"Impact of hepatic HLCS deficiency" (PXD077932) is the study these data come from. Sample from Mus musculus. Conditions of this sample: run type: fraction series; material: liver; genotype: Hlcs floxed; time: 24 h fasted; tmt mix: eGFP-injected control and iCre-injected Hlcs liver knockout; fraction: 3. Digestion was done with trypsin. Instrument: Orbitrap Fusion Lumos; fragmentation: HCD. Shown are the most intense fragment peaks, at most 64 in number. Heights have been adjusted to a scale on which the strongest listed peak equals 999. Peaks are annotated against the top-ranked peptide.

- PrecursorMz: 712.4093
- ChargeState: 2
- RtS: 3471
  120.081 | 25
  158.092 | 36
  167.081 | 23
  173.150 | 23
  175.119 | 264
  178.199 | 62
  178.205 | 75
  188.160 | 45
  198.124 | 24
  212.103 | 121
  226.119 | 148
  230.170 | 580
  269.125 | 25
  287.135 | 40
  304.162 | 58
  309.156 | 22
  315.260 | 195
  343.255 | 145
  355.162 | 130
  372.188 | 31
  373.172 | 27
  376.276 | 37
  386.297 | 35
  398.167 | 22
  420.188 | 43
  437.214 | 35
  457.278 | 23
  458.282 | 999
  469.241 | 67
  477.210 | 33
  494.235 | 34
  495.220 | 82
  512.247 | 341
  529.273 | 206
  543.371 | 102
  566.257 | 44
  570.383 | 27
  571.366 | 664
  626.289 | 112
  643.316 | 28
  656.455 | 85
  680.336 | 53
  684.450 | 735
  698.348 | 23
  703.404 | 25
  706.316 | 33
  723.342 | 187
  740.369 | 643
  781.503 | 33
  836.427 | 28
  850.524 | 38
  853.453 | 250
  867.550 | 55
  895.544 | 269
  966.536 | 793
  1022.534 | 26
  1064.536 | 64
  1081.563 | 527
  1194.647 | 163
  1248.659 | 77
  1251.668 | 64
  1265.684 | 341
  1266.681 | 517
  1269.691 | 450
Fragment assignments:
175.12	y1
304.16	y2
529.27	y4
643.32	y5
740.37	y6
853.45	y7
966.54	y8
1081.56	y9
343.26	b1
458.28	b2
571.37	b3
684.45	b4
781.50	b5
895.54	b6
158.09	y1-NH3
287.14	y2-NH3
512.25	y4-NH3
626.29	y5-NH3
723.34	y6-NH3
836.43	y7-NH3
1064.54	y9-NH3
315.26	a1
543.37	a3
656.46	a4
867.55	a6
703.40	precursor-H2O++
198.12	internal PQ-CO
212.10	internal PN
226.12	internal PQ
309.16	internal PNP
355.16	internal PQE
437.21	internal PNPQ
566.26	internal PNPQE
230.17	intact tag
Shortlist: {"(tmt)-IDIIPNPQER": 0.99}
Modifications: a TMT 6/10/11-plex tag on the N-terminus
Elemental formula: C60[13C]4H107N16[15N]O19
Calculated mass: 1422.8034 Da
Error: +0.5 ppm
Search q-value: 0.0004
Species: Mus musculus
Precursor neutral mass: 1422.804 Da